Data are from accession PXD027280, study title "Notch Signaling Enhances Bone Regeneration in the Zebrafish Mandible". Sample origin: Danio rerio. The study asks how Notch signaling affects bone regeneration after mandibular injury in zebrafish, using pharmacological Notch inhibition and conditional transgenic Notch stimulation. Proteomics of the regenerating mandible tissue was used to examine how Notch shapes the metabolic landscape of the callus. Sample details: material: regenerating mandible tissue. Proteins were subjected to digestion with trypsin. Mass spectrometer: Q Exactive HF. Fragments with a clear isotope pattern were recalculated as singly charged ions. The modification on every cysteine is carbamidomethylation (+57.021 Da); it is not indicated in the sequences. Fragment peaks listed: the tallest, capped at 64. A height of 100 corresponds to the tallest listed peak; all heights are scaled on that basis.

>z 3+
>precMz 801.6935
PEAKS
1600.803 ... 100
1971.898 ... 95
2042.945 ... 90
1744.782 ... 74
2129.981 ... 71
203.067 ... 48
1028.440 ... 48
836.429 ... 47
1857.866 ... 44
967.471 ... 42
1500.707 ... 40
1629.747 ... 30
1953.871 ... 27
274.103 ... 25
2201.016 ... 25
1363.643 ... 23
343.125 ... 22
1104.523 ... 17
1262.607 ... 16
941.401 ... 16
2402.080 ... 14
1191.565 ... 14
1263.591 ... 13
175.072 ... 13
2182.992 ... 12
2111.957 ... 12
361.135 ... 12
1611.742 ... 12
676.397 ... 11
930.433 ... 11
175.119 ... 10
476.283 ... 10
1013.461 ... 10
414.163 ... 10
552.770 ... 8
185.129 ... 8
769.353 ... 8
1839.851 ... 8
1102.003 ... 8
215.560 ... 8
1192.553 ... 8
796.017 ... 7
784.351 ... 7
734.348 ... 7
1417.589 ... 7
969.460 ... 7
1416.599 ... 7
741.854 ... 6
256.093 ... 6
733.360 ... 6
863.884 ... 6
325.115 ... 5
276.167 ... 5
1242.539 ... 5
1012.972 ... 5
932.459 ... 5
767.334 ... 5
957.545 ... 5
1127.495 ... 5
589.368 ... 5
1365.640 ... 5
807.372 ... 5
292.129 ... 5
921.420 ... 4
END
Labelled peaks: 175.119: y1 | 276.167: y2 | 476.283: y4 | 589.368: y5 | 676.397: y6 | 836.429: y7 | 967.471: y8 | 1104.523: y9 | 552.770: y9++ | 1191.565: y10 | 1262.607: y11 | 1363.643: y12 | 1500.707: y13 | 1629.747: y14 | 1744.782: y15 | 1857.866: y16 | 1971.898: y17 | 2042.945: y18 | 2129.981: y19 | 2201.016: y20 | 203.067: b2 | 274.103: b3 | 361.135: b4 | 741.854: y13-H2O++ | 1611.742: y14-H2O | 863.884: y15-H2O++ | 1839.851: y16-H2O | 1953.871: y17-H2O | 1012.972: y18-H2O++ | 1013.461: y18-NH3++ | 2111.957: y19-H2O | 2182.992: y20-H2O | 256.093: b3-H2O | 343.125: b4-H2O | 414.163: b5-H2O | 175.072: a2 | 796.017: precursor-NH3+++
First choice: SDASANLDEHTASHMCSLSLTR
Est. probability: 99%
Elemental formula: C95H155N31O38S2
Explained intensity: 74%
Bonds covered: 19 of 21
Protein: Apolipoprotein Bb, tandem duplicate 1 isoform X1 (apobb.1, A0A8M2B7H0)